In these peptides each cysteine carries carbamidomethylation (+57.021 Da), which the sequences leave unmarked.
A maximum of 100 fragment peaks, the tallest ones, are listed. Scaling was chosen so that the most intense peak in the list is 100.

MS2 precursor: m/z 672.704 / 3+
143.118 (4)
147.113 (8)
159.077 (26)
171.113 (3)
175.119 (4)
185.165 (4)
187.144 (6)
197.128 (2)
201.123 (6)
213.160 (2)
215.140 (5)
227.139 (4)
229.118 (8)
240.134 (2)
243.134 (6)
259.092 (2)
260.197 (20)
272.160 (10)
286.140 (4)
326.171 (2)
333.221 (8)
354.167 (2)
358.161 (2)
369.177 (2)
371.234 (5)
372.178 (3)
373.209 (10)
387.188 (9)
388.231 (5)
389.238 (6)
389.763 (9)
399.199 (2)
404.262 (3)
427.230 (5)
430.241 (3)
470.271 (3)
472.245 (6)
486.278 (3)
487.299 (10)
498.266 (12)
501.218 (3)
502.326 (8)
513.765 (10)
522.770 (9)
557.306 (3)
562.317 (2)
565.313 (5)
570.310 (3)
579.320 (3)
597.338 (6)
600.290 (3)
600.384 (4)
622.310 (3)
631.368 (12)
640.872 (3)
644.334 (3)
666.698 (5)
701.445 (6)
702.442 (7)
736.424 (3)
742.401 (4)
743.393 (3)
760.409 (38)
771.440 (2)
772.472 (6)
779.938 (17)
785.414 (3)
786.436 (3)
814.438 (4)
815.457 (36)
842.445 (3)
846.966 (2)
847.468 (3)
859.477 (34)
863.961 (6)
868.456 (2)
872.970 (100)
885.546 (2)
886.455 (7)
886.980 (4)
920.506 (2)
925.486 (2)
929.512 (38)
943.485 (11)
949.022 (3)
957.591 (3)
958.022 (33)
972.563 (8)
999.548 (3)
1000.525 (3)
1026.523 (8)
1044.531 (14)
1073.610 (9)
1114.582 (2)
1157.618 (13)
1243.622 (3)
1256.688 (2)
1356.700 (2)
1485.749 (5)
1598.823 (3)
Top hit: TGLDASRLETLVEELELK
Reliability: 0.99
Mods: none | Molecular formula: C87H150N22O32 | Calculated monoisotopic mass: 2015.0787 Da | Cleavages seen: 16 of 17 | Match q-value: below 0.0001 | Order not fixed by the main ion series: R7-L8
Explained peaks: 143.12 GL-CO internal, 147.11 y(1), 159.08 b(2), 171.11 GL internal, 185.17 LV-CO internal, 187.14 TL-CO internal, 197.13 TL-H2O internal, 201.12 LD-CO internal, 213.16 LV internal, 215.14 TL internal, 229.12 LD internal, 243.13 LE internal, 259.09 EE internal, 260.20 y(2), 272.16 b(3), 286.14 GLD internal, 354.17 EEL-H2O internal, 358.16 VEE internal, 369.18 b(4)-H2O, 372.18 EEL internal, 387.19 b(4), 389.24 y(3), 430.24 y(7)++, 472.25 b(9)++, 501.22 EELE internal, 502.33 y(4), 513.77 b(10)-H2O++, 522.77 b(10)++, 570.31 b(11)-H2O++, 631.37 y(5), 666.70 precursor-H2O+++, 736.42 y(12)++, 742.40 y(6)-H2O, 760.41 y(6), 779.94 y(13)++, 814.44 b(8), 815.46 y(14)++, 842.45 y(7)-NH3, 859.48 y(7), 863.96 y(15)-H2O++, 872.97 y(15)++, 920.51 y(16)-H2O++, 929.51 y(16)++, 943.49 b(9), 949.02 y(17)-H2O++, 958.02 y(17)++, 972.56 y(8), 1026.52 b(10)-H2O, 1044.53 b(10), 1073.61 y(9), 1157.62 b(11), 1256.69 b(12)

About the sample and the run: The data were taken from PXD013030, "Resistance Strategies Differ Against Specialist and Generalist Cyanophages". Recorded for this sample: organism: Synechococcus; treatment: cyanophage infection. Proteins were cut into peptides with trypsin. The peptide ions were fragmented by HCD; the mass spectrometer was Q Exactive.